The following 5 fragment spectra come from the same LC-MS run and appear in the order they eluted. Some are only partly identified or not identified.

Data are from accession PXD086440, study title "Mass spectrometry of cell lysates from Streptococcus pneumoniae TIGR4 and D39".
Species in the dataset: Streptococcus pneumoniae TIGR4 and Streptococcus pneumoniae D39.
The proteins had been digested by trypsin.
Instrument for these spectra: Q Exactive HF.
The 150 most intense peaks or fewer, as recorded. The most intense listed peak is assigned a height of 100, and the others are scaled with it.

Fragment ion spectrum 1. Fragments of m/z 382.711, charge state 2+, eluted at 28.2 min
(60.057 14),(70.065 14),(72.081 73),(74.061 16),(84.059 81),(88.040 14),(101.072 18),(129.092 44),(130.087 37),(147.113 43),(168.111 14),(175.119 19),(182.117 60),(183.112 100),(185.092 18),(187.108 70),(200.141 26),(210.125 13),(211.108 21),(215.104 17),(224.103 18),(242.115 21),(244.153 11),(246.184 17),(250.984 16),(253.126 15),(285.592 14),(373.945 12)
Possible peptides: no peptide assigned

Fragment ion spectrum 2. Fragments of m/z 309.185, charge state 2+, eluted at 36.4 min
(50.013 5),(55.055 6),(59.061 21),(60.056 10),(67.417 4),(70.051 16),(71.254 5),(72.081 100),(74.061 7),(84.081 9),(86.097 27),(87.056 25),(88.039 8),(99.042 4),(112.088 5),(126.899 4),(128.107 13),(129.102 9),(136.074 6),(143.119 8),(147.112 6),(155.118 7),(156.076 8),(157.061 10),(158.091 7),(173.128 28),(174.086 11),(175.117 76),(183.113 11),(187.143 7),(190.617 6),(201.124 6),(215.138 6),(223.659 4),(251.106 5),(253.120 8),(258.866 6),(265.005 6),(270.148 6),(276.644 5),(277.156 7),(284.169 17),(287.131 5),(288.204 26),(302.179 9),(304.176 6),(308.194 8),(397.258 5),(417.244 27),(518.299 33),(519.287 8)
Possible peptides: not identified

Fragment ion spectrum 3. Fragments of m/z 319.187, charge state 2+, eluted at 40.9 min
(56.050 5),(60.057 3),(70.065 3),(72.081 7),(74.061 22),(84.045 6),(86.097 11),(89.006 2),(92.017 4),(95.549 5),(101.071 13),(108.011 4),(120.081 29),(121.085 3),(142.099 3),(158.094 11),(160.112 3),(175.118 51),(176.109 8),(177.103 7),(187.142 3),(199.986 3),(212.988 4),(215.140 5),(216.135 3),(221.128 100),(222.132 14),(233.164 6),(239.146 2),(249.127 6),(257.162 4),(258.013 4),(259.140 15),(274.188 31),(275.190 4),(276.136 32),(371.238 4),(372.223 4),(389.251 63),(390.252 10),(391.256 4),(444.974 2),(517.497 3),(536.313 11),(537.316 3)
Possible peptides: unidentified

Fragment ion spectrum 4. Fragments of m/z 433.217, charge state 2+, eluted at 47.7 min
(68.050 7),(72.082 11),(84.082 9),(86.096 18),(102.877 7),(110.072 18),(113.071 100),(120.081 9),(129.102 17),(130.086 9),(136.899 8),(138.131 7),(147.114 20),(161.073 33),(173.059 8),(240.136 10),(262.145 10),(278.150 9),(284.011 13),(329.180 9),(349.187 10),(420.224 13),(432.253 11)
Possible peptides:
#1 GMGSIAAMK (0.85)
Chemical formula: C35H64N10O11S2
Cleavages seen: 4 of 8
Fragment ions: 84.082 [imm(K-NH3)], 86.096 [imm(L/I)], 129.102 [y1-H2O], 130.086 [y1-NH3], 147.114 [y1], 161.073 [a2], 278.150 [y2], 329.180 [internal GSIA], 349.187 [y3], 420.224 [y4]

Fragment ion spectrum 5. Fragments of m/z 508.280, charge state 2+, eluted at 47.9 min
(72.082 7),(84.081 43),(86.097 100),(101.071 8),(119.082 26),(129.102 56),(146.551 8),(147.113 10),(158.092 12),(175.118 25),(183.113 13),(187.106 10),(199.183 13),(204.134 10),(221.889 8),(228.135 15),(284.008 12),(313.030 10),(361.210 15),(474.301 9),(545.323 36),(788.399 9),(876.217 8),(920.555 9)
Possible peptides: unidentified